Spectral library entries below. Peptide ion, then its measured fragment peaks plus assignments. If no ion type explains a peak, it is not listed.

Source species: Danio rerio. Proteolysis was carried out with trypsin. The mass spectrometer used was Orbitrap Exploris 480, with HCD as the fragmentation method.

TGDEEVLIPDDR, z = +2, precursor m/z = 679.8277
131.081 60 a2
159.077 123 b2
175.118 241 y1
274.103 269 b3
290.147 497 y2
374.120 59 internal DEE
385.141 84 b4-H2O
403.147 162 b4
405.175 134 y3
485.204 155 y4-NH3
502.226 999 y4
514.179 113 b5-H2O
532.190 173 b5
603.264 86 a6
613.249 118 b6-H2O
615.312 545 y5
631.257 205 b6
726.329 74 b7-H2O
728.395 822 y6
744.349 101 b7
827.465 519 y7
956.501 237 y8
Certainty: 99%

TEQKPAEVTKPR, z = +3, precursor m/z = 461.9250
141.103 42 internal PA-CO
169.097 64 internal PA
173.129 21 internal VT-CO
175.119 68 y1
201.124 20 internal VT
203.103 721 a2
212.141 20 internal TK-H2O
213.088 46 b2-H2O
226.157 18 internal KP
230.150 45 internal TK
231.098 289 b2
251.162 69 y4^2
255.147 37 y2-NH3
257.162 38 internal QK
258.109 28 internal EQ
272.172 302 y2
298.141 100 internal PAE
300.696 81 y5^2
341.143 17 b3-H2O
356.211 35 y6-H2O^2
359.157 67 b3
365.217 42 y6^2
385.228 23 y10^3
392.697 52 b7^2
397.208 48 internal PAEV
400.267 198 y3
400.735 62 y7^2
426.234 42 internal KPAE
440.259 53 y8-H2O^2
449.262 582 y8^2
455.920 86 prec-H2O^3
483.304 28 y4-H2O
484.292 25 y4-NH3
498.257 23 internal PAEVT
501.316 790 y4
504.305 34 y9-H2O^2
504.799 45 y9-NH3^2
513.310 257 y9^2
568.333 156 y10-H2O^2
568.829 312 y10-NH3^2
577.338 110 y10^2
600.384 346 y5
626.355 33 internal PAEVTK
632.856 79 y11-H2O^2
641.857 62 y11^2
655.343 32 b6
729.425 194 y6
766.373 38 b7-H2O
784.383 159 b7
800.467 170 y7
880.498 41 y8-NH3
897.516 999 y8
Certainty: 99%

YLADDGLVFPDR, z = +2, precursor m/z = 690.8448
120.081 140 imm(F)
136.076 759 imm(Y)
175.120 190 y1
213.088 94 internal PD
249.161 804 a2
277.155 324 b2
387.200 242 y3
534.273 415 y4
633.336 328 y5
803.440 414 y7
918.472 292 y8
1033.497 375 y9
1104.532 999 y10
1217.621 76 y11
Certainty: 99%